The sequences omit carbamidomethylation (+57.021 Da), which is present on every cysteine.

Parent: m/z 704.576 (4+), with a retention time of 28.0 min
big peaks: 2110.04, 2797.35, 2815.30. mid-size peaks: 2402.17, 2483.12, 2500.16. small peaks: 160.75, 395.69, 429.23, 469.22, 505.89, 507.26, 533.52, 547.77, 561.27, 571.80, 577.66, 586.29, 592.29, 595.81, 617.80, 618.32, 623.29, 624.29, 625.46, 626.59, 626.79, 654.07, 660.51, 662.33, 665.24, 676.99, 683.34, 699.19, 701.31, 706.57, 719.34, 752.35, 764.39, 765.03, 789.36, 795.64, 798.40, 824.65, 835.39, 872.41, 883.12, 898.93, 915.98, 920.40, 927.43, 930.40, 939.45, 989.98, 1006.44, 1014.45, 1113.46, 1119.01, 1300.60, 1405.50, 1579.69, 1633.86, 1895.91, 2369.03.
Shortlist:
1) DSLLENDRQQTHMLDVMQDHFSR - strong
Molecular formula: C116H183N37O41S2
Backbone bonds with an ion: 10 of 22
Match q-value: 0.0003
Species: Homo sapiens
Measured neutral mass: 2814.275 Da
Cleavage: one end was not made by the enzyme
Order not shown by the fragments: D1-L3, E5-D7, R8-T11, Q18-R23
Marked peaks: 789.36 -> y6 | 920.40 -> y7 | 624.29 -> y10(2+) | 505.89 -> y12(3+) | 676.99 -> y16(3+) | 2500.16 -> y20 | 429.23 -> b4 | 1300.60 -> b11 | 719.34 -> b12(2+) | 561.27 -> b14(3+) | 898.93 -> b15(2+) | 1895.91 -> b16 | 2369.03 -> y19-H2O | 2483.12 -> y20-NH3 | 939.45 -> b16-H2O(2+)

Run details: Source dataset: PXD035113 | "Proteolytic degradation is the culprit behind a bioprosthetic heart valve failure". This one is from Homo sapiens. The proteins had been digested by trypsin. Instrument used: maXis.